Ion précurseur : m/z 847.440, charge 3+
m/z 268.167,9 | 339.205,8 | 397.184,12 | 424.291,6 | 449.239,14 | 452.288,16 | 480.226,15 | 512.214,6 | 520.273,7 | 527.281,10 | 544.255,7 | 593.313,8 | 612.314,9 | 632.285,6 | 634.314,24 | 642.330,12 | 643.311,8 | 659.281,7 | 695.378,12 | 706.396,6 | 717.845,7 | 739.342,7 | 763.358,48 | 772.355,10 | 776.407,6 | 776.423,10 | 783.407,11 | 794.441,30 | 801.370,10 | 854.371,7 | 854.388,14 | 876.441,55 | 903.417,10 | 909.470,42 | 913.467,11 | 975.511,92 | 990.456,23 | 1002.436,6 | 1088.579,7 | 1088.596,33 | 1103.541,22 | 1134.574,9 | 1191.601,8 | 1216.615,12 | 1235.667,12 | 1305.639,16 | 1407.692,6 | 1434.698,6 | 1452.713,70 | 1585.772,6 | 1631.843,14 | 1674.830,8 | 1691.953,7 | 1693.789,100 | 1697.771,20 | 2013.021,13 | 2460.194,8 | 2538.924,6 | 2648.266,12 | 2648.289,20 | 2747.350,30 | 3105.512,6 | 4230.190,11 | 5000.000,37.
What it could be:
#1 GPIAIDQVDPQGNFIVIENAGSTGK (very strong)
Mods: none
Monoisotopic mass: 2539.2918 Da
Bond coverage: 16 of 24
Neutral mass: 2539.298 Da
Order not shown by the fragments: G1-I3, D6-Q7, P10-Q11, G21-K25
Marked peaks:
m/z 268.167,9 b3 | 339.205,8 b4 | 397.184,12 internal-PQGN | 424.291,6 a5 | 449.239,14 y5 | 452.288,16 b5 | 480.226,15 ? | 512.214,6 ? | 520.273,7 y6 | 527.281,10 ? | 544.255,7 internal-PQGNF | 593.313,8 ? | 612.314,9 ? | 632.285,6 ? | 634.314,24 y7 | 642.330,12 ? | 643.311,8 ? | 659.281,7 ? | 695.378,12 b7 | 706.396,6 ? | 717.845,7 ? | 739.342,7 ? | 763.358,48 y8 | 772.355,10 ? | 776.407,6 ? | 776.423,10 b8-H2O | 783.407,11 ? | 794.441,30 b8 | 801.370,10 ? | 854.371,7 ? | 854.388,14 ? | 876.441,55 y9 | 903.417,10 ? | 909.470,42 b9 | 913.467,11 ? | 975.511,92 y10 | 990.456,23 ? | 1002.436,6 ? | 1088.579,7 ? | 1088.596,33 y11 | 1103.541,22 ? | 1134.574,9 b11 | 1191.601,8 b12 | 1216.615,12 ? | 1235.667,12 y12 | 1305.639,16 b13 | 1407.692,6 ? | 1434.698,6 b14-H2O | 1452.713,70 b14 | 1585.772,6 ? | 1631.843,14 y16 | 1674.830,8 ? | 1691.953,7 ? | 1693.789,100 ? | 1697.771,20 ? | 2013.021,13 ? | 2460.194,8 ? | 2538.924,6 ? | 2648.266,12 ? | 2648.289,20 ? | 2747.350,30 ? | 3105.512,6 ? | 4230.190,11 ? | 5000.000,37 ?.
Another precursor seems to contribute: FGFQIISTATEYYR [z=2] - 480.226 -> b4, 593.313 -> b5, 706.396 -> b6, 903.417 -> y7, 990.456 -> y8, 1103.541 -> y9, 1216.615 -> y10

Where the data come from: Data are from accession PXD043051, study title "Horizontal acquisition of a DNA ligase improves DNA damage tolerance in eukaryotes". Species: Adineta vaga. Recorded for this sample: material: whole animal soluble protein extract. Digestion was done with trypsin. The spectra were recorded on timsTOF Pro.